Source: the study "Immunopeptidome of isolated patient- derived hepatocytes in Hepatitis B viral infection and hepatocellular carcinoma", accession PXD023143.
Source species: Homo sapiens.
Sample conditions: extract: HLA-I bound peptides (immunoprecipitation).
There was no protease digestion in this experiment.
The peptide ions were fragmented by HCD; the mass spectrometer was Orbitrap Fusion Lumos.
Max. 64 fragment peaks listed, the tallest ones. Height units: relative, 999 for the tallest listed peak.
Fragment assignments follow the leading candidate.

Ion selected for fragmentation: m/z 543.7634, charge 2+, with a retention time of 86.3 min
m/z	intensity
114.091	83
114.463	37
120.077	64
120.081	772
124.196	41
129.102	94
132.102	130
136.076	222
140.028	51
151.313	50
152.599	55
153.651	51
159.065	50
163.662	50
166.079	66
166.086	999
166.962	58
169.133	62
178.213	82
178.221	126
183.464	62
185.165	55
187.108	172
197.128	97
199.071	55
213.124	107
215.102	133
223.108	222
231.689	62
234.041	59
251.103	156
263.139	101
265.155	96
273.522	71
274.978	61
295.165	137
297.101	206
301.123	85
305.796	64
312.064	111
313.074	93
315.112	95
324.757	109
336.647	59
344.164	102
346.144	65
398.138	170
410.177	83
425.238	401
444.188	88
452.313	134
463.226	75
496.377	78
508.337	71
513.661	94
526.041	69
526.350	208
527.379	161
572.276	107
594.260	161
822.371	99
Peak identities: 166.09 y_1+ +F; 265.16 y_2+ +V; 251.10 b_2+ +SY; 398.14 b_3+ +M(ox); 594.26 b_5+ +PV; 822.37 b_7+ +ID; 223.11 a_2+; 344.16 int(M(ox)PV); 425.24 int(PVID); 120.08 imm F; 136.08 imm Y
Plausible peptides:
* SYM(ox)PVIDVF, probability 99%
Molecular formula: C51H75N9O15S
Theoretical neutral mass: 1085.5103 Da
Mass error: +1.8 ppm
Bonds covered: 5 of 8
Order taken from the database: S1-Y2, P4-V5, I6-D7